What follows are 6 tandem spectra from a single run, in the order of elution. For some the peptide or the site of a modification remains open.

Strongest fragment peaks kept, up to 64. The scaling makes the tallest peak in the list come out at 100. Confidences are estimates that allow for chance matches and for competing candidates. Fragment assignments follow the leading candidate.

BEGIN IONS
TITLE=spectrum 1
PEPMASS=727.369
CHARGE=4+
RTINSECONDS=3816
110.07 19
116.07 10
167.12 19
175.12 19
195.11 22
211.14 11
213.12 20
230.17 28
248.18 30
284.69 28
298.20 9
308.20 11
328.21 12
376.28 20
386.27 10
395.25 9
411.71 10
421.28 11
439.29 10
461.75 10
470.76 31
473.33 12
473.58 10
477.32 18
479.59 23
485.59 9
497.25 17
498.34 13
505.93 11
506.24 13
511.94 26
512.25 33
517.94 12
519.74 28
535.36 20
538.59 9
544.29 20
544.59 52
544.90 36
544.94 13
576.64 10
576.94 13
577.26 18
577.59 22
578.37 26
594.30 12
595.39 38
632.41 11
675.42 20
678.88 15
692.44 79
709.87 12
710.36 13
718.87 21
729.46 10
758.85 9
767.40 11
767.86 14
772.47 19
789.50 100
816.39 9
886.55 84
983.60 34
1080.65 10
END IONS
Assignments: {"175.12": "y1 +R", "498.34": "y4 +PLL", "595.39": "y5 +P", "298.20": "y5²⁺", "692.44": "y6 +P", "789.50": "y7 +P", "395.25": "y7²⁺", "886.55": "y8 +P", "983.60": "y9 +P", "1080.65": "y10 +P", "386.27": "b1 +(+229.16)-R", "544.90": "b11³⁺", "577.26": "b12³⁺ +P", "578.37": "y5-NH3", "675.42": "y6-NH3", "772.47": "y7-NH3", "284.69": "b3-H3PO4²⁺", "328.21": "b4-H3PO4²⁺", "411.71": "b5-H3PO4²⁺", "519.74": "b7-H3PO4²⁺", "767.86": "b11-H3PO4²⁺", "816.39": "b12-H3PO4²⁺", "167.12": "int PP-CO", "195.11": "int PP", "211.14": "int PL", "308.20": "int PPL", "421.28": "int PPLL", "497.25": "int PQRD", "594.30": "int PQRDP", "230.17": "whole tag", "577.59": "b12³⁺ iso1"}
Putative peptide: (+229.16)-RLS(+79.97)SS(+79.97)ESPQRDPPPPPPPPPLLR
Estimated confidence: 45%
Next best: (+229.16)-RLS(+79.97)SSES(+79.97)PQRDPPPPPPPPPLLR [20%]; (+229.16)-RLS(+79.97)S(+79.97)SESPQRDPPPPPPPPPLLR [15%]; (+229.16)-RLSS(+79.97)S(+79.97)ESPQRDPPPPPPPPPLLR [10%]
The doubt is over which residue is modified.

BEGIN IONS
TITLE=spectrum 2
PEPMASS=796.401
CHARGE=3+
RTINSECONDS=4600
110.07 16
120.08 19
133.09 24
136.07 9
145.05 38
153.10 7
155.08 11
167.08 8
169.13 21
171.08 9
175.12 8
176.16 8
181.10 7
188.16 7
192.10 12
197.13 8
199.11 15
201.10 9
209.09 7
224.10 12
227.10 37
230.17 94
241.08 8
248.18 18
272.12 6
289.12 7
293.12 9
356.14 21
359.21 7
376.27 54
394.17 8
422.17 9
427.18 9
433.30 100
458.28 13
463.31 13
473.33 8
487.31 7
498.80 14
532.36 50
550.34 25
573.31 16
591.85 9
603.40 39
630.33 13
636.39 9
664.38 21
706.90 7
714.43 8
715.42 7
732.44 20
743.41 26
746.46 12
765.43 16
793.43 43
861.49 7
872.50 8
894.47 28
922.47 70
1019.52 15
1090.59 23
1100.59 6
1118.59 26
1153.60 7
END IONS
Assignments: {"376.27": "y1 +K(+229.16)", "463.31": "y2 +S", "550.34": "y3 +S", "746.46": "y5 +PV", "359.21": "b1 +(+229.16)-E", "458.28": "b2 +V", "573.31": "b3 +D", "630.33": "b4 +G", "743.41": "b5 +L", "872.50": "y7-H3PO4", "715.42": "a5", "230.17": "whole tag"}
Putative peptide: (+229.16)-EVDGLLTSEPM(+15.99)GS(+79.97)PVSSK(+229.16)
Estimated confidence: 45%
Next best: (+229.16)-EVDGLLT(+79.97)SEPM(+15.99)GSPVSSK(+229.16) [30%]; (+229.16)-EVDGLLTS(+79.97)EPM(+15.99)GSPVSSK(+229.16) [20%]
The doubt is over which residue is modified.

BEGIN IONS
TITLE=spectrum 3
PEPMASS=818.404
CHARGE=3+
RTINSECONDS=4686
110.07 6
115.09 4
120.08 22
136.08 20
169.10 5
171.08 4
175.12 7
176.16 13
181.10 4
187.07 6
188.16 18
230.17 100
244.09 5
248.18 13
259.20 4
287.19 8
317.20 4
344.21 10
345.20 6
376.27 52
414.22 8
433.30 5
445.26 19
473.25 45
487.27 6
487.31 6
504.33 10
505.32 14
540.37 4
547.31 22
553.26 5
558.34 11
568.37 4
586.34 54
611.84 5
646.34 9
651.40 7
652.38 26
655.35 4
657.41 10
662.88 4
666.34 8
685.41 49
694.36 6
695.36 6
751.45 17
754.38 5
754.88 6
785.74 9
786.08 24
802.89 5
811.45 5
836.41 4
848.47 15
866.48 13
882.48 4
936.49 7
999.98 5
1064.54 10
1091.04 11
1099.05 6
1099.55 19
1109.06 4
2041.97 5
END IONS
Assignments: {"376.27": "y1 +K(+229.16)", "505.32": "y2 +E", "652.38": "y3 +F", "751.45": "y4 +V", "866.48": "y5 +D", "547.31": "y7²⁺ +AR", "611.84": "y8²⁺ +E", "287.19": "b1 +(+229.16)-G", "344.21": "b2 +G", "473.25": "b3 +E", "586.34": "b4 +L", "685.41": "b5 +V", "848.47": "b6 +Y", "1064.54": "b8 +TD", "487.31": "y2-H2O", "646.34": "y9-H3PO4²⁺", "754.38": "y11-H3PO4²⁺", "802.89": "b13-H3PO4²⁺", "259.20": "a1", "445.26": "a3", "558.34": "a4", "657.41": "a5", "785.74": "precursor-H3PO4³⁺", "187.07": "int GE", "120.08": "imm(F)", "136.08": "imm(Y)", "230.17": "whole tag", "754.88": "y11-H3PO4²⁺ iso1", "786.08": "precursor-H3PO4³⁺ iso1"}
Putative peptide: (+229.16)-GGELVYTDS(+79.97)EARDVFEK(+229.16)
Estimated confidence: 90%
Next best: (+229.16)-GGELVYT(+79.97)DSEARDVFEK(+229.16) [5%]
The doubt is over which residue is modified.

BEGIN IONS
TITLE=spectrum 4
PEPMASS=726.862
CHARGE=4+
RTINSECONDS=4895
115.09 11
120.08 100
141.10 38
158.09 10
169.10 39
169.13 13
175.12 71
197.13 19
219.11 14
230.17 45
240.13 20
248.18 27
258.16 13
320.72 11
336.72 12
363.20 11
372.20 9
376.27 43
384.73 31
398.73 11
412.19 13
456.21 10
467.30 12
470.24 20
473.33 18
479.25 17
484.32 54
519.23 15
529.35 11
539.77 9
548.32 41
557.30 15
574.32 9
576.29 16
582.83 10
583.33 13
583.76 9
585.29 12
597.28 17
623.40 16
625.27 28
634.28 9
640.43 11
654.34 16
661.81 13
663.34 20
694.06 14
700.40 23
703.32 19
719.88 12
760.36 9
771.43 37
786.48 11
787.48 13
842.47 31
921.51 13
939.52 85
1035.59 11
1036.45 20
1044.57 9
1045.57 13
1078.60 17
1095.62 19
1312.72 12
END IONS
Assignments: {"175.12": "y1 +R", "484.32": "y4 +PVI", "700.40": "y6 +SE", "771.43": "y7 +A", "842.47": "y8 +A", "939.52": "y9 +P", "158.09": "y1-NH3", "467.30": "y4-NH3", "921.51": "y9-H2O", "1035.59": "y10-NH3", "539.77": "b8-H3PO4²⁺", "597.28": "b9-H3PO4²⁺", "661.81": "b10-H3PO4²⁺", "240.13": "int PAA", "456.21": "int PAASE", "120.08": "imm(F)", "230.17": "whole tag"}
Putative peptide: (+229.16)-RRGSS(+79.97)GS(+79.97)VDETLFALPAASEPVIR
Estimated confidence: 35%
Next best: (+229.16)-RRGS(+79.97)SGS(+79.97)VDETLFALPAASEPVIR [30%]; (+229.16)-RRGS(+79.97)S(+79.97)GSVDETLFALPAASEPVIR [25%]
The doubt is over which residue is modified.

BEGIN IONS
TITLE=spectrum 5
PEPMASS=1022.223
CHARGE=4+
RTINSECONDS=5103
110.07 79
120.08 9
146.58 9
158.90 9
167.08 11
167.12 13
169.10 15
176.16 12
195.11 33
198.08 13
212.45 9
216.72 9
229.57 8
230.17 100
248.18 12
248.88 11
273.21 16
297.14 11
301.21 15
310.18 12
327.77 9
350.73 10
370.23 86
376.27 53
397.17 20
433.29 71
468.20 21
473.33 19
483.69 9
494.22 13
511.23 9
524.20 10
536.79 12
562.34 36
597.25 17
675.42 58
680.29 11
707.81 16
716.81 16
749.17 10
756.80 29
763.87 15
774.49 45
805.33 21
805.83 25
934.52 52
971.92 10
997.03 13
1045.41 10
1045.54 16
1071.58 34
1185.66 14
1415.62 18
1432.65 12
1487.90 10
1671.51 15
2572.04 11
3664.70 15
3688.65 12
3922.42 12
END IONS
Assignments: {"376.27": "y1 +K(+229.16)", "433.29": "y2 +G", "562.34": "y3 +E", "675.42": "y4 +L", "774.49": "y5 +V", "934.52": "y6 +C(+57.02)", "1071.58": "y7 +H", "301.21": "b1 +(+229.16)-A", "468.20": "b2 +S(+79.97)", "680.29": "b4 +PD", "370.23": "b2-H3PO4", "756.80": "b12-H3PO4²⁺", "805.33": "b13-H3PO4²⁺", "273.21": "a1", "167.12": "int PP-CO", "195.11": "int PP", "397.17": "int PPSD", "494.22": "int PPPSD", "597.25": "int PPSDEA", "110.07": "imm(H)", "230.17": "whole tag", "805.83": "b13-H3PO4²⁺ iso1"}
Putative peptide: (+229.16)-AS(+79.97)PDSSSC(+57.02)GERS(+79.97)PPPPPPPPSDEALLHC(+57.02)VLEGK(+229.16)
Estimated confidence: 50%
Next best: (+229.16)-AS(+79.97)PDS(+79.97)SSC(+57.02)GERSPPPPPPPPSDEALLHC(+57.02)VLEGK(+229.16) [15%]; (+229.16)-AS(+79.97)PDSS(+79.97)SC(+57.02)GERSPPPPPPPPSDEALLHC(+57.02)VLEGK(+229.16) [10%]; (+229.16)-AS(+79.97)PDSSS(+79.97)C(+57.02)GERSPPPPPPPPSDEALLHC(+57.02)VLEGK(+229.16) [10%]
The doubt is over which residue is modified.

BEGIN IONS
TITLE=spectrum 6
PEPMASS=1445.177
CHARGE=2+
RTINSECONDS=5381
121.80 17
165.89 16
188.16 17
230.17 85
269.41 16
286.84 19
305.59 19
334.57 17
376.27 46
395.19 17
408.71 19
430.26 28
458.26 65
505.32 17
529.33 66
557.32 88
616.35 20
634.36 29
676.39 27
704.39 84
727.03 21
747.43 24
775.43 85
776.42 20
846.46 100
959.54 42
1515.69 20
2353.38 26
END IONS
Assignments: {"376.27": "y1 +K(+229.16)", "505.32": "y2 +E", "634.36": "y3 +E", "458.26": "b3 +(+229.16)-GGN", "557.32": "b4 +V", "704.39": "b5 +F", "775.43": "b6 +A", "846.46": "b7 +A", "959.54": "b8 +L", "616.35": "y3-H2O", "430.26": "a3", "529.33": "a4", "676.39": "a5", "747.43": "a6", "230.17": "whole tag"}
Putative peptide: (+229.16)-GGNVFAALIQDQS(+79.97)EEEEEEEK(+229.16)
Estimated confidence: 90%
Next best: none

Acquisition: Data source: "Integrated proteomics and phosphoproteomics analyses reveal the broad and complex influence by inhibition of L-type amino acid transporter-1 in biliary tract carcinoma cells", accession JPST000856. This sample is of Homo sapiens origin. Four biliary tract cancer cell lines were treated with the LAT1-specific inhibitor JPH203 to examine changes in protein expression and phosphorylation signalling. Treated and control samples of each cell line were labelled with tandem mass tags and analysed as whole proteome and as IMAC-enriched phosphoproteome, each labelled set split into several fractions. Sample conditions: strain: KKU-213; material: biliary tract cancer cells; extract: IMAC phosphopeptide enrichment. The digest was prepared with trypsin. Instrument for these spectra: Q Exactive.